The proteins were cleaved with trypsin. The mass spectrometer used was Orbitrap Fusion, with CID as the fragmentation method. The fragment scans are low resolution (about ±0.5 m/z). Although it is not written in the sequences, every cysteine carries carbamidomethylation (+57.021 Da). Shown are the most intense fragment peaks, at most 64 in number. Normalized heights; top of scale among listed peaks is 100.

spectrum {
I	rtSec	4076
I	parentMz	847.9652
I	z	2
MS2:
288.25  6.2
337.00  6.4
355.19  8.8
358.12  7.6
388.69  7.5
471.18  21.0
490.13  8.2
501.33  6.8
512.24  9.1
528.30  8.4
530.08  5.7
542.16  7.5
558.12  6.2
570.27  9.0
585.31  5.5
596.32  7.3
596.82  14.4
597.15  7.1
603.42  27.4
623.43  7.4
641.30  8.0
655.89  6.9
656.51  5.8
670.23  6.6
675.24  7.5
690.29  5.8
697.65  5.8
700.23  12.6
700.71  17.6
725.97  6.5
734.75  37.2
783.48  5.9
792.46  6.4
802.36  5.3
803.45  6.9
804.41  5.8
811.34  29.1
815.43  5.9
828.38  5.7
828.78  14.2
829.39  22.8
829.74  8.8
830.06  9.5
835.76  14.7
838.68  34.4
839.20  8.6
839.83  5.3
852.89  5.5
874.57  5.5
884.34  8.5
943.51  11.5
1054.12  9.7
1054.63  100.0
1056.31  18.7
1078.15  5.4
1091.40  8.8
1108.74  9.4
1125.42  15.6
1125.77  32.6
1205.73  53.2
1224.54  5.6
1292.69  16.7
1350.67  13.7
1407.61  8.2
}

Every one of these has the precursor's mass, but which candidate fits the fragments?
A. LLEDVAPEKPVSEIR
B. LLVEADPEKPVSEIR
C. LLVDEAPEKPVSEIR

Answer: A
The matched b and y ions number 14 for A, 10 for B and 11 for C.

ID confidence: confident, 99%
Assigned peaks: y9 (1054.63) | y13²⁺ (734.75) | p-H2O²⁺ (838.68) | y10 (1125.77) | y5 (603.42) | b4 (471.18) | y6 (700.23) | y10-NH3 (1108.74) | b5 (570.27) | b13 (1407.61) | b6 (641.30) | b6-H2O (623.43) | y2 (288.25) | y7 (828.38) | y11 (1224.54) | y5-H2O (585.31)